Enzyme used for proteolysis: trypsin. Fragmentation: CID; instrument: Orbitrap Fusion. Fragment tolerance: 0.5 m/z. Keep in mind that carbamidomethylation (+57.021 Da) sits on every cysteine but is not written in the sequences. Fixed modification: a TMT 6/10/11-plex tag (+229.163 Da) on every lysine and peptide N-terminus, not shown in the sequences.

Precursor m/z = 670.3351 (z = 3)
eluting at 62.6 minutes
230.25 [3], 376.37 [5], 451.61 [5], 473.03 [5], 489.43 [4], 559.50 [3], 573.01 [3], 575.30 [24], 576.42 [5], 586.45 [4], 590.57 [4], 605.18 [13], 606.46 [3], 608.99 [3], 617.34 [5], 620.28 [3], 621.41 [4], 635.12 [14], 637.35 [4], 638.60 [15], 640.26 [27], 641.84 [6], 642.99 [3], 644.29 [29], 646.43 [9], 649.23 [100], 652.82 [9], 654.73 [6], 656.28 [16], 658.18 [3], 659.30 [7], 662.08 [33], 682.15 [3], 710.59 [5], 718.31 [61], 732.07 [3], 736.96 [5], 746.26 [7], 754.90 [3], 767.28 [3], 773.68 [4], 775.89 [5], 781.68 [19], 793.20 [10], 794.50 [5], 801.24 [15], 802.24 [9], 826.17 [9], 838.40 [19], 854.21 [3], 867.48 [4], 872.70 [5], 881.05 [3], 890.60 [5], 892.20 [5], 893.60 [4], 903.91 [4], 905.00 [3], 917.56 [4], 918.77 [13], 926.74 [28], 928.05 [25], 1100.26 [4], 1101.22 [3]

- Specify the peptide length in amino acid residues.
  It contains 15 residues.

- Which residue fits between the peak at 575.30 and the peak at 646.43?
  Gap 71.13: alanine (A), residue mass 71.04.

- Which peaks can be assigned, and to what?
  575.30 (b3); 576.42 (b3 M+1); 605.18 (b8²⁺); 608.99 (y10²⁺); 644.29 (b9-H2O²⁺); 646.43 (b4); 718.31 (y12²⁺); 781.68 (b12²⁺); 793.20 (b5); 801.24 (y7); 802.24 (y7 M+1); 826.17 (y14²⁺); 838.40 (b13²⁺)

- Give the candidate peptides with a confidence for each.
  ETDAFVCRPNAALCR
How sure: 0.99
Alternatives: none close

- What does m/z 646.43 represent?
  m/z 646.43 is assigned as b4, that is, the first 4 residues (ETDA), charge 1+.

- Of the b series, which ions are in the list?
  b3, b4, b5, b8, b12 and b13.